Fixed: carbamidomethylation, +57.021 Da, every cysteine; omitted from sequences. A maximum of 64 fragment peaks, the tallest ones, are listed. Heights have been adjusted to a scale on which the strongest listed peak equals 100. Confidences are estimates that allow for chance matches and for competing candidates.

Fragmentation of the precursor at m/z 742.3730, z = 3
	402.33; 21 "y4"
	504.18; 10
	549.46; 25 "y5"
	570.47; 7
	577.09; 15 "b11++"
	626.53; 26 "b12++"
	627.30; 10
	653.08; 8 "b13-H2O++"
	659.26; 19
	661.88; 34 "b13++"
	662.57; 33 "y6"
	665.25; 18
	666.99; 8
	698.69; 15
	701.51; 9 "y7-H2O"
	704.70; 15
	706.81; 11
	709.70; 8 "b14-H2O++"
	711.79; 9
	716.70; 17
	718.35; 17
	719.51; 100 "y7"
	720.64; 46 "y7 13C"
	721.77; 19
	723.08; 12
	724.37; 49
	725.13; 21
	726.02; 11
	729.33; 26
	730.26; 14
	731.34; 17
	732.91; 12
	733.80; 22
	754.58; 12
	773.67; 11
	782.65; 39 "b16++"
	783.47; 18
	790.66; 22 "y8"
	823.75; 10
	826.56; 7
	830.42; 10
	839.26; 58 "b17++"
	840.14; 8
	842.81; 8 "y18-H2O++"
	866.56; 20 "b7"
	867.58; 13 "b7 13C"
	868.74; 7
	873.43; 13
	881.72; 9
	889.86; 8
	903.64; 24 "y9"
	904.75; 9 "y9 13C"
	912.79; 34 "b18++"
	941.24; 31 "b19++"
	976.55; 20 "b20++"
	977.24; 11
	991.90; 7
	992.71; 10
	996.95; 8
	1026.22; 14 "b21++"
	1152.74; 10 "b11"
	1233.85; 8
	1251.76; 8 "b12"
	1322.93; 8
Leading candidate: M(ox)FNDDVQGTAGVALAGLFGAVR - 0.90
Modified residues: oxidation on M1
Calculated mass: 2224.0947 Da
Precursor mass error: +1.1 ppm
Explained intensity: 55%
Bonds covered: 12 of 21
Precursor neutral mass: 2224.097 Da

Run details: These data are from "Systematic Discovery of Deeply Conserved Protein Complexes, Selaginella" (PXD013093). The sample originates from Selaginella moellendorffii. Sample conditions: run type: fraction series; material: green tissue; extract: native protein extract, size exclusion chromatography; fraction: SEC fraction 30. Proteolysis was carried out with trypsin. Spectra from Orbitrap Fusion Lumos. MS2 resolution: low (0.5 m/z tolerance).